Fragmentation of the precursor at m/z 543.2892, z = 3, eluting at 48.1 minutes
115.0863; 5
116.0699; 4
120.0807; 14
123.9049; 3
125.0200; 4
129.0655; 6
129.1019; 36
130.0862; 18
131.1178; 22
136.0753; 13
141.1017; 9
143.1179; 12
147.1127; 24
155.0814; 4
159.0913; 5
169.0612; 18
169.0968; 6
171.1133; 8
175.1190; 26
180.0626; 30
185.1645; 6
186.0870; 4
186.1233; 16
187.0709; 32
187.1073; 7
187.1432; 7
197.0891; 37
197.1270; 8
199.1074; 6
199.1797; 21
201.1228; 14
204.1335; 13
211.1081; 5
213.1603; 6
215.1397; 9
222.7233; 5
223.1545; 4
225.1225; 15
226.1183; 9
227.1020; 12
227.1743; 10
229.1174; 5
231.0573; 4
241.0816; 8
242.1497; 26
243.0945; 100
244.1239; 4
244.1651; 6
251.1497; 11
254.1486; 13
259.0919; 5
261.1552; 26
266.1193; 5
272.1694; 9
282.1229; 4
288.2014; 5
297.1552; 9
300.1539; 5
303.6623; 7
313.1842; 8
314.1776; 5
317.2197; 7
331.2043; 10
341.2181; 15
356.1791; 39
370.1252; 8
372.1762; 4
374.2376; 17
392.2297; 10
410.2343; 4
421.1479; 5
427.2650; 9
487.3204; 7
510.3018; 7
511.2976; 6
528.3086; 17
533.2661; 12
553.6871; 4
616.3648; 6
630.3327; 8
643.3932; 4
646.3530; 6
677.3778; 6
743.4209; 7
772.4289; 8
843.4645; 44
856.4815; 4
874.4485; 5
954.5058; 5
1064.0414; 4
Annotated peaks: {"y1 +K": 147.1127, "y2 +N": 261.1552, "y3 +L": 374.2376, "y4 +I": 487.3204, "y4²⁺": 244.1651, "y5 +E": 616.3648, "y7 +EE": 874.4485, "b2 +GA": 129.0655, "b3 +K[Carbamidomethyl]": 314.1776, "b4 +L": 427.2650, "b5 +T": 528.3086, "b6²⁺ +P": 313.1842, "y1-H2O": 129.1019, "y1-NH3": 130.0862, "b3-NH3": 297.1552, "b4-NH3": 410.2343, "b5-H2O": 510.3018}
Proposed peptide: GAK[Carbamidomethyl]LTPEEEEILNK, tentative, 55%; [Carbamidomethyl]-GAKLTPEEEEILNK, speculative, 15%; other, speculative, 30%
Neutral mass: 1626.846 Da

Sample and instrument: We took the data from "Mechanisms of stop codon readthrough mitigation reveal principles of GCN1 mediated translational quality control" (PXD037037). Species in the dataset: Caenorhabditis elegans and Homo sapiens. The protein sample was treated with trypsin for digestion. The measurements used Q Exactive HF as the mass spectrometer and HCD for fragmentation.